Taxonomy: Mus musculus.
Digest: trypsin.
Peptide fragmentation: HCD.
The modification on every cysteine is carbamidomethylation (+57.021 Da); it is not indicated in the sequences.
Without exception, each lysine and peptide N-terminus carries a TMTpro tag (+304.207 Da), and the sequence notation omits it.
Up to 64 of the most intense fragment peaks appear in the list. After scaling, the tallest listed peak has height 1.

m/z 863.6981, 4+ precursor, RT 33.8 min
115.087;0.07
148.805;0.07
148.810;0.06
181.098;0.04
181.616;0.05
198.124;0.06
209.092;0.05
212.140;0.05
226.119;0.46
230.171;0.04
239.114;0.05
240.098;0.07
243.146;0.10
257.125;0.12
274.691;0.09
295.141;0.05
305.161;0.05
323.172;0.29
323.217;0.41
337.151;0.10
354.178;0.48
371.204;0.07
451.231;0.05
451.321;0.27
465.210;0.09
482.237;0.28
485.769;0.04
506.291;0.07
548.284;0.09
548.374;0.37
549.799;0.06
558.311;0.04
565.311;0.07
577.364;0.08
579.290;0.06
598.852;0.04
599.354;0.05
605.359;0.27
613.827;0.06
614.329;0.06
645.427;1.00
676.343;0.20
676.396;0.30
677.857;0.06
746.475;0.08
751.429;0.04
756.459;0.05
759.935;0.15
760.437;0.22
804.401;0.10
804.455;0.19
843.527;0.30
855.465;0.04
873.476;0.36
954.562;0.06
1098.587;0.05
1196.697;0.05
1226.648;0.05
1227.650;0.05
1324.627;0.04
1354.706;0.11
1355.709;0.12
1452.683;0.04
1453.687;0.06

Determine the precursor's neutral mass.
The m/z less the proton mass (1.00728), all multiplied by 4, is 3450.763 Da.

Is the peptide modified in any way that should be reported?
Yes, phosphorylation on S7.

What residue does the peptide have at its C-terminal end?
Lysine (K).

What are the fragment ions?
451.321 → y1 +K
548.374 → y2 +P
274.691 → y2++
645.427 → y3 +P
323.217 → y3++
746.475 → y4 +T
843.527 → y5 +P
1196.697 → y8 +PQQ
598.852 → y8++
759.935 → y11++ +PPQ
506.291 → b3 +GSG
605.359 → b4 +V
676.396 → b5 +A
804.455 → b6 +Q
1324.627 → b10
1452.683 → b11 +Q
954.562 → y6-NH3
751.429 → y11-NH3++
873.476 → b7-H3PO4
1098.587 → b9-H3PO4
1226.648 → b10-H3PO4
1354.706 → b11-H3PO4
577.364 → a4
198.124 → internal PQ-CO
226.119 → internal PQ
257.125 → internal QQ
323.172 → internal QPP
354.178 → internal PQQ
451.231 → internal QQPP
482.237 → internal PQQQ
548.284 → internal PPQPQ
579.290 → internal PQQQP
676.343 → internal PQQQPP
599.354 → y8++ iso1
760.437 → y11++ iso1
1227.650 → b10-H3PO4 iso1
1355.709 → b11-H3PO4 iso1
1453.687 → b11 iso1

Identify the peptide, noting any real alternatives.
GSGVAQS[+79.9663]PQQQPQQQPPQPQQPTPPK
Confidence in the match: 0.99

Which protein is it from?
Phosphofurin acidic cluster sorting protein 1 (Pacs1, Q8K212), residues 22 to 47.

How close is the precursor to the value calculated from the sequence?
A theoretical m/z of 863.6958 puts the error at +2.6 ppm.

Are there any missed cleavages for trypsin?
No.

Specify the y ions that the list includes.
y1, y2, y3, y4, y5, y8 and y11.